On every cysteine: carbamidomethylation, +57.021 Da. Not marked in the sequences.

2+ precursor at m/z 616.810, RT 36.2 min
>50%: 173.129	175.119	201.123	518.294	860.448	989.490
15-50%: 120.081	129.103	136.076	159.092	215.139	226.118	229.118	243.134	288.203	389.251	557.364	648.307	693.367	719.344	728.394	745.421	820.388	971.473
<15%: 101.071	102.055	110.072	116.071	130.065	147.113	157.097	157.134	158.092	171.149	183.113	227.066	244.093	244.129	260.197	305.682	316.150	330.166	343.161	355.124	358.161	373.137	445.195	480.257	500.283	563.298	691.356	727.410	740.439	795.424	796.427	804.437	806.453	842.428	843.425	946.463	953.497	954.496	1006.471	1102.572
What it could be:
- (+43.01)-SLEDQVETLR | 90%
PTMs: carbamylation on the N-terminus
Chemical formula: C50H85N15O21
Theoretical neutral mass: 1231.6044 Da
Explained intensity: 63%
Bond coverage: 8 of 9
From protein: Glucosidase 2 subunit beta (Prkcsh, O08795)
Measured neutral mass: 1231.605 Da
Stretches of unproven order: Q5-V6
Fragment annotation: 101.071 (Q immonium); 102.055 (E immonium); 158.092 (y1-NH3); 175.119 (y1); 201.123 (int VE-CO); 215.139 (int TL); 226.118 (b2-H2O); 229.118 (int VE); 243.134 (int LE); 244.093 (int DQ); 244.129 (b2); 288.203 (y2); 330.166 (int VET); 343.161 (int DQV); 355.124 (int EDQ-H2O); 358.161 (int LED); 373.137 (int EDQ); 389.251 (y3); 500.283 (y4-H2O); 518.294 (y4); 727.410 (y6-H2O); 728.394 (y6-NH3); 745.421 (y6); 843.425 (y7-NH3); 860.448 (y7); 971.473 (y8-H2O); 989.490 (y8); 1102.572 (y9)

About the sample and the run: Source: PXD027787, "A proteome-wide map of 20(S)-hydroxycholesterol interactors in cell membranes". The sample material stems from Mus musculus. Experimental condition: strain: NIH3T3; material: cell lysate; extract: biotinylated 20(S)-hydroxycholesterol probe pulldown. Proteins were cut into peptides with trypsin. Fragmentation mode: HCD.